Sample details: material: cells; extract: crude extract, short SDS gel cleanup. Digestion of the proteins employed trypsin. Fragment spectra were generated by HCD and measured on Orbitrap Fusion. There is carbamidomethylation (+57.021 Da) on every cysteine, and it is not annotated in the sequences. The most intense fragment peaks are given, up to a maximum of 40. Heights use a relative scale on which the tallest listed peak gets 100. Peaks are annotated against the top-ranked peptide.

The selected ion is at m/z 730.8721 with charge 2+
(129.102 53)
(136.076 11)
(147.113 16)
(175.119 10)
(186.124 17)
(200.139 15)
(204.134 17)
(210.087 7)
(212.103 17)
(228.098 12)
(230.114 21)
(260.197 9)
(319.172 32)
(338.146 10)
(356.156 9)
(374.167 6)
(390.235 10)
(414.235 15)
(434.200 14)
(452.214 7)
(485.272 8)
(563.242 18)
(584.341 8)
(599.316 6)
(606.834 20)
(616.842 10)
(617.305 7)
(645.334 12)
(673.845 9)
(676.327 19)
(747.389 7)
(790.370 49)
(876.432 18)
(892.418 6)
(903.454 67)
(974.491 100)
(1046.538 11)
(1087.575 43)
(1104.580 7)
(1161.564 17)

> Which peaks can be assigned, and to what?
175.12  y1
319.17  y3
434.20  y4
563.24  y5
676.33  y6
790.37  y7
903.45  y8
974.49  y9
1087.58  y10
374.17  b4
599.32  y11-H2O^2
228.10  b3-H2O
356.16  b4-H2O
212.10  int(TQ-H2O)
230.11  int(TQ)
414.24  int(TQLA)

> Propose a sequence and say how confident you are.
#1 GSTQLALNLEDGSR	99%

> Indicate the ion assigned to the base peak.
m/z 974.491, ion y9, the last 9 residues (ALNLEDGSR), charge 1+.